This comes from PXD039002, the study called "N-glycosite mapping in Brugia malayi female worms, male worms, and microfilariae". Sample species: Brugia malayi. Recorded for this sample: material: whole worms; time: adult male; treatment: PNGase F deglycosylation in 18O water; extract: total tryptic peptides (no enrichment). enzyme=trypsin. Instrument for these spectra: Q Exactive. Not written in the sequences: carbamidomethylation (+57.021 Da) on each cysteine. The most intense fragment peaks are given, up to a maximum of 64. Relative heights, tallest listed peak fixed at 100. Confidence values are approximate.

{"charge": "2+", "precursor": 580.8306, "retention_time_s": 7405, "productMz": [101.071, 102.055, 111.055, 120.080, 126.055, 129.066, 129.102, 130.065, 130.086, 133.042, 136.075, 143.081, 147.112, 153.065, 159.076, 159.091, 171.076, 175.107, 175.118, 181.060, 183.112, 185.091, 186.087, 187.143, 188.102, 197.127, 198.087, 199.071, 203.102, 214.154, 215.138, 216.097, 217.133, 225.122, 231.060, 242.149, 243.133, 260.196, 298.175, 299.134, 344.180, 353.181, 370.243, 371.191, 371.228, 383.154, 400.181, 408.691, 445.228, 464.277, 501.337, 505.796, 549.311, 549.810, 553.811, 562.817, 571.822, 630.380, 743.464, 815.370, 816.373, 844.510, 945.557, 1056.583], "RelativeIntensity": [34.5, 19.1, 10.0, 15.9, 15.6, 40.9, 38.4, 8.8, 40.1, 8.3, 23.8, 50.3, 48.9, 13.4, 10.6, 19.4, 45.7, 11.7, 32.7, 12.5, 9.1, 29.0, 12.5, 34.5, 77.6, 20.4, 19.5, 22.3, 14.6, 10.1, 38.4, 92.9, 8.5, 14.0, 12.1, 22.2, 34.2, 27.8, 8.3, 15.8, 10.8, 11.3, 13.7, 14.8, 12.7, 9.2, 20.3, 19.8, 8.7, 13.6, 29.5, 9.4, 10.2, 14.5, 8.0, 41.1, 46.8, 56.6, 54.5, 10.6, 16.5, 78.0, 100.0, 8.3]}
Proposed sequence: NTTTIELQIK - 99%
Modifications: none | Calculated mass: 1159.6449 Da | Precursor mass error: +1.5 ppm | Intensity explained: 69% | Cleavages seen: 7 of 9 | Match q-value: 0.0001
Peak labels: immonium Q (101.071), immonium E (102.055), y1-H2O (129.102), y1-NH3 (130.086), y1 (147.112), internal TT-CO (175.107), internal TT-H2O (185.091), internal TI-CO (187.143), a2 (188.102), internal TI-H2O (197.127), b2-H2O (198.087), b2-NH3 (199.071), internal TT (203.102), internal LQ-CO (214.154), internal TI (215.138), b2 (216.097), internal IE-H2O (225.122), internal LQ (242.149), internal IE (243.133), y2 (260.196), b3-H2O (299.134), internal TIE (344.180), internal ELQ-H2O (353.181), y3-H2O (370.243), internal ELQ (371.191), y3-NH3 (371.228), b4-H2O (400.181), internal TTIE (445.228), y8-H2O^2 (464.277), y4 (501.337), precursor-H2O^2 (571.822), y5 (630.380), y6 (743.464), y7 (844.510), y8 (945.557)